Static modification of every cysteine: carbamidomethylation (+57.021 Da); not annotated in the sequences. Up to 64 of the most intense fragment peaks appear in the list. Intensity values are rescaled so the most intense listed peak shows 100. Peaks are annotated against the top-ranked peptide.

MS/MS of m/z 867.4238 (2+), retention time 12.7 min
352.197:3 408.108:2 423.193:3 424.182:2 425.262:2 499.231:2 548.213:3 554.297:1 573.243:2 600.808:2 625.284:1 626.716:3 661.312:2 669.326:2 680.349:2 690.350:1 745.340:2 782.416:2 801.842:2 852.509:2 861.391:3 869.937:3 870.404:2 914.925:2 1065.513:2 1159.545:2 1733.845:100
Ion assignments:
- 425.262: y(3)
- 554.297: y(4)
- 669.326: y(5)
- 661.312: b(6)
- 1065.513: b(10)
- 745.340: b(7)-NH3
Putative peptide: KDNTTTTVFGDELHR
Confidence: probable, 90%
Lower-ranked matches: n/a
PTMs: none
Formula: C73H116N22O27
Matched intensity: 6%
Cleavages seen: 4 of 14
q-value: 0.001
From protein: Type I restriction enzyme endonuclease subunit (Amuc_1913, B2UNL0)
Protein positions: 445-459
Organism: Akkermansia muciniphila
Observed mass: 1732.833 Da

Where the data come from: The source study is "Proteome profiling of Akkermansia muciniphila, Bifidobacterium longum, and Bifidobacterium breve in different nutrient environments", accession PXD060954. The biological source of the sample is Akkermansia muciniphila ATCC BAA-835. Experimental condition: strain: ATCC BAA-835; treatment: monoculture; medium: BHI base medium; material: cell pellet; time: 24 h. The proteins were cleaved with trypsin. Instrument used: timsTOF Pro.